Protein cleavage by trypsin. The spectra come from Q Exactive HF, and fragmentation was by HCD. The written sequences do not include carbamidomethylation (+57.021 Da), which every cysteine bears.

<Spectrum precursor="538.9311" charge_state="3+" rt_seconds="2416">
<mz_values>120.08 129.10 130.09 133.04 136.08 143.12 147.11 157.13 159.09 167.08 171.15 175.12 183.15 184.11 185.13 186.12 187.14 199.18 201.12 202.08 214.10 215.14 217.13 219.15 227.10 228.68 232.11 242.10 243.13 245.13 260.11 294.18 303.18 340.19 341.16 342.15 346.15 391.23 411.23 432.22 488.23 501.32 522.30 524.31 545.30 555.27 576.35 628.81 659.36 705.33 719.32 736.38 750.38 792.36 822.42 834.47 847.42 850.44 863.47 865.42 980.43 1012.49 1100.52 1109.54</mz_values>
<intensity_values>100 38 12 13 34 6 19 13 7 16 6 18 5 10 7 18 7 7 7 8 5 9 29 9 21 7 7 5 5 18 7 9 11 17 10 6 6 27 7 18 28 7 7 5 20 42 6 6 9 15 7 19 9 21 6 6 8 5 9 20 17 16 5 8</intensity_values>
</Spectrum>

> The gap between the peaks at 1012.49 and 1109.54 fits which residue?
The interval measures 97.05 and matches proline (P), residue mass 97.05.

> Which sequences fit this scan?
1) QMVFPFECGKPFK (near certain, 99%)

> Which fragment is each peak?
- 120.08: imm F
- 555.27: y9(2+)
- 129.10: y1-18
- 217.13: int(FP-28)
- 488.23: b4-18
- 391.23: y3
- 865.42: y7
- 736.38: y6
- 147.11: y1
- 245.13: int(FP)
- 186.12: int(GK)
- 1012.49: y8
- 133.04: imm C(cam)
- 130.09: y1-17
- 341.16: b3-18
- 294.18: y2
- 847.42: y7-18
- 1109.54: y9
- 501.32: y4-18
- 232.11: a2
- 260.11: b2
- 576.35: y5
- 628.81: y10(2+)
- 346.15: int(CGK)
- 342.15: b3-17
- 242.10: b2-18

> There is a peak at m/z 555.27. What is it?
The ion y9(2+) accounts for m/z 555.27: the last 9 residues (PFECGKPFK), charge 2+.